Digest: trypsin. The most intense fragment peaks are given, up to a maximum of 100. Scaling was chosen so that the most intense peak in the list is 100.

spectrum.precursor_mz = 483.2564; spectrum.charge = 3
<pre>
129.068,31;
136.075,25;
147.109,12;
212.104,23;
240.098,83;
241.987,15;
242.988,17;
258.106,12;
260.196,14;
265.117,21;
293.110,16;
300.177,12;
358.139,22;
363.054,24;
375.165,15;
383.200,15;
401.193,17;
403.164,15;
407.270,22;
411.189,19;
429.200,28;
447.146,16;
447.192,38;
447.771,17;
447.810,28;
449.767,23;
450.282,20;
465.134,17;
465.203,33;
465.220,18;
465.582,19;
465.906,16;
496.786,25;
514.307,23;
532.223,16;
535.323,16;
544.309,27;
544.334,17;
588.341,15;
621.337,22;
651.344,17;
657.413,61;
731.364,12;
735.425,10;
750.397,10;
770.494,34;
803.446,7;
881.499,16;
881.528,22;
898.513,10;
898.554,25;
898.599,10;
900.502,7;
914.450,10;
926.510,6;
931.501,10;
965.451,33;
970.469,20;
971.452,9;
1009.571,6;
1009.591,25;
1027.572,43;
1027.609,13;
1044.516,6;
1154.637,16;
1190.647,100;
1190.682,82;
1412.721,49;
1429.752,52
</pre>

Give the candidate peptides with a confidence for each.
EQYEQILHFIK
Est. probability: 99%

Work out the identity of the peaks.
260.196 (y2) | 407.270 (y3) | 544.334 (y4) | 657.413 (y5) | 770.494 (y6) | 898.554 (y7) | 1027.609 (y8) | 514.307 (y8^2) | 1190.647 (y9) | 258.106 (b2) | 881.528 (y7-NH3) | 1009.591 (y8-H2O) | 651.344 (y10-NH3^2) | 240.098 (b2-H2O) | 403.164 (b3-H2O) | 136.075 (Imm-Y)